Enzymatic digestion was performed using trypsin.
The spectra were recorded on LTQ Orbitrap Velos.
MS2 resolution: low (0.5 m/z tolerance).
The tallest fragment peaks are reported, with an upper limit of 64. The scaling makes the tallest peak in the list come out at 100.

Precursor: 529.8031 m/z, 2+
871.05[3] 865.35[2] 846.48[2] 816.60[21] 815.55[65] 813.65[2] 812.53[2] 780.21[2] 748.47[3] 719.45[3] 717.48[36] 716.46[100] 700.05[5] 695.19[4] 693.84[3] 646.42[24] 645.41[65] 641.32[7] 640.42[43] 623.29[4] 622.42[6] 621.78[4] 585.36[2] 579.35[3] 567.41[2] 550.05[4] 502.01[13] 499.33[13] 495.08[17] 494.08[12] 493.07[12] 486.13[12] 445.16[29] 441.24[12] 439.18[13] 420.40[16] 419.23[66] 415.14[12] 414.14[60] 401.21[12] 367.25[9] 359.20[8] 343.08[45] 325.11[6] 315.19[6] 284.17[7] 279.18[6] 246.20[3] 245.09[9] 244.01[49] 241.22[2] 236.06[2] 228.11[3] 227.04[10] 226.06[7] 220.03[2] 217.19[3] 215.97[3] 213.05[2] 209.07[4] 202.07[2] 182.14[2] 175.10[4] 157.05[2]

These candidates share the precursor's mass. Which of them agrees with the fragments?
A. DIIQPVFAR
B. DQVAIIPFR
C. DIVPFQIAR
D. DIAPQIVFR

B, which is DQVAIIPFR. Matched b and y ions by option: 6 for A, 10 for B, 6 for C and 1 for D.

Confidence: 0.99
Explained peaks: 716.46 y6 | 419.23 y3 | 645.41 y5 | 815.55 y7 | 414.14 b4 | 244.01 b2 | 343.08 b3 | 640.42 b6 | 717.48 y6 isotope | 646.42 y5 isotope | 816.60 y7 isotope | 420.40 y3 isotope | 499.33 a5 | 401.21 y3-H2O | 415.14 b4 isotope | 227.04 b2-NH3 | 359.20 y6(2+) | 641.32 b6 isotope | 226.06 b2-H2O | 315.19 a3 | 325.11 b3-H2O | 622.42 b6-H2O | 175.10 y1 | 719.45 b7-H2O | 157.05 y1-H2O